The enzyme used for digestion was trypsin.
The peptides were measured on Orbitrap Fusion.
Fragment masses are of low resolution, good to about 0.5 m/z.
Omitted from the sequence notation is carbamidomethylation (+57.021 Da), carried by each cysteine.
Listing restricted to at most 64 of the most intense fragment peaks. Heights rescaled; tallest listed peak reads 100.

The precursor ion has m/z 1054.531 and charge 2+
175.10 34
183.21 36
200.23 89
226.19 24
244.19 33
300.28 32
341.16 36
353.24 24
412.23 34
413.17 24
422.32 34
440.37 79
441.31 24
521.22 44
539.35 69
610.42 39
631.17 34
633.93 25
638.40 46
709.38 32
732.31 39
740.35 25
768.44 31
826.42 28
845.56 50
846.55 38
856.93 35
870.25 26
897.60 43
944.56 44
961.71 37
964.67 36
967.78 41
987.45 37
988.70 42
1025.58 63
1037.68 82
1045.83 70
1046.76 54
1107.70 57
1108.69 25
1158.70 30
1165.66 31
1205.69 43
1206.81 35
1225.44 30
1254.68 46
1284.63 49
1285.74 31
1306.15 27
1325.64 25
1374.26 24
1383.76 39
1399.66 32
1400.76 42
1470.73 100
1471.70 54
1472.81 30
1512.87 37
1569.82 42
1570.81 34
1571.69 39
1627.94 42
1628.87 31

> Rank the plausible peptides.
1. VSGPVVVADGMAGAAM[Oxidation]YELVR: very strong, 99%

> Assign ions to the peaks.
1470.73 y14; 440.37 b5; 1045.83 prec-H2O(2+); 539.35 b6; 1025.58 y9; 1471.70 y14 isotope; 1284.63 y12; 638.40 b7; 897.60 y7; 1569.82 y15; 610.42 a7; 961.71 y19(2+); 341.16 b4; 175.10 y1; 422.32 b5-H2O; 1570.81 y15 isotope; 244.19 b3; 1399.66 y13; 709.38 b8; 1285.74 y12 isotope; 826.42 y6; 633.93 y12-H2O(2+); 226.19 b3-H2O; 441.31 b5 isotope

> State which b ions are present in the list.
b3, b4, b5, b6, b7 and b8.

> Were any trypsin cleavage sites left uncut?
The peptide contains none.

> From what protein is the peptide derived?
V-type proton ATPase catalytic subunit A (VHA-A, O23654), residues 27 to 47.